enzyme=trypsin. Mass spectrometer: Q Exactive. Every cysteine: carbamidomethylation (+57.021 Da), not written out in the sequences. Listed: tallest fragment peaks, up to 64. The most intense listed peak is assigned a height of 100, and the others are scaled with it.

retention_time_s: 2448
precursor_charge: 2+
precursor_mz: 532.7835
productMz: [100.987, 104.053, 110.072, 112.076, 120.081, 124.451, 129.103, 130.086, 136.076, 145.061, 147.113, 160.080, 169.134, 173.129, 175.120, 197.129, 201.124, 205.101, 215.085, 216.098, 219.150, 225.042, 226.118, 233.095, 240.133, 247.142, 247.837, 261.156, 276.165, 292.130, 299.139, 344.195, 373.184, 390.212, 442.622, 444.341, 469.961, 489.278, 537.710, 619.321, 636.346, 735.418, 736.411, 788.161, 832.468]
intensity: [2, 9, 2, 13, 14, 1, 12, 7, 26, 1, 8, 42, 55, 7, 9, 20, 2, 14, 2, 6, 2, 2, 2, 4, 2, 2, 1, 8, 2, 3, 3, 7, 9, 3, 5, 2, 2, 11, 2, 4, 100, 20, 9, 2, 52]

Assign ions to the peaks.
175.120 (y1 +R) | 276.165 (y2 +T) | 390.212 (y3 +N) | 489.278 (y4 +V) | 636.346 (y5 +F) | 735.418 (y6 +V) | 832.468 (y7 +P) | 233.095 (b2 +MT) | 373.184 (y3-NH3) | 619.321 (y5-NH3) | 215.085 (b2-H2O) | 205.101 (a2) | 169.134 (PV-CO internal) | 197.129 (PV internal) | 216.098 (NT internal) | 219.150 (VF-CO internal) | 247.142 (VF internal) | 344.195 (PVF internal) | 104.053 (imm. M) | 120.081 (imm. F)

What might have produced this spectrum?
MTPVFVNTR
Reliability: confident